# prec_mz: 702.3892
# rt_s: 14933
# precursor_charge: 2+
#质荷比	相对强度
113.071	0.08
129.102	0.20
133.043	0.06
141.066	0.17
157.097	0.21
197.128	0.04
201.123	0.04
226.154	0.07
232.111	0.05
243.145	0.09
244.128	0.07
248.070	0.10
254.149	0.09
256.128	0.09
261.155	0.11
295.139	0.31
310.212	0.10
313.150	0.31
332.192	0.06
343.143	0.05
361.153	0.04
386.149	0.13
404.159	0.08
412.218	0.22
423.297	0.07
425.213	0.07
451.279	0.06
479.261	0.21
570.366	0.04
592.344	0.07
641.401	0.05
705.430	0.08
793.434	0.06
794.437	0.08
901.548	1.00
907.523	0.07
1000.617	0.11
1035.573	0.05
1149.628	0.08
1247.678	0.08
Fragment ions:
| m/z | ion |
|---|---|
| 261.155 | y2 +NK |
| 332.192 | y3 +A |
| 479.261 | y4 +F |
| 592.344 | y5 +I |
| 705.430 | y6 +L |
| 901.548 | y8 +PV |
| 451.279 | y8^2+ |
| 1000.617 | y9 +V |
| 1247.678 | y11 +SC[+57.0215] |
| 157.097 | b1 +[+43.0058]-L |
| 244.128 | b2 +S |
| 404.159 | b3 +C[+57.0215] |
| 243.145 | y2-18 |
| 386.149 | b3-18 |
| 129.102 | a1 |
| 197.128 | VP internal |
| 248.070 | SC[+57.0215] internal |
| 310.212 | PVL internal |
| 423.297 | PVLI internal |
| 570.366 | PVLIF internal |
| 641.401 | PVLIFA internal |
| 133.043 | Imm-C(cam) |
First choice: [+43.0058]-LSC[+57.0215]VPVLIFANK
Confidence in the match: secure, 99%
PTMs: carbamylation on the N-terminus and carbamidomethylation on C3; Formula: C64H106N16O17S; Matched intensity: 61%; Bonds covered: 9 of 11; From protein: ADP-ribosylation factor-like protein 3 (ARL3, P36405); Neutral mass: 1402.764 Da

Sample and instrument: The specimen is from Homo sapiens. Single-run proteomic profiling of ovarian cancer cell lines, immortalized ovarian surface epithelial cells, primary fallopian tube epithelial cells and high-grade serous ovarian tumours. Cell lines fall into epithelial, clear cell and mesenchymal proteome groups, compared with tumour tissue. Experimental condition: material: cell line; strain: 59M. Protease for the digest: trypsin. MS/MS fragmentation: HCD.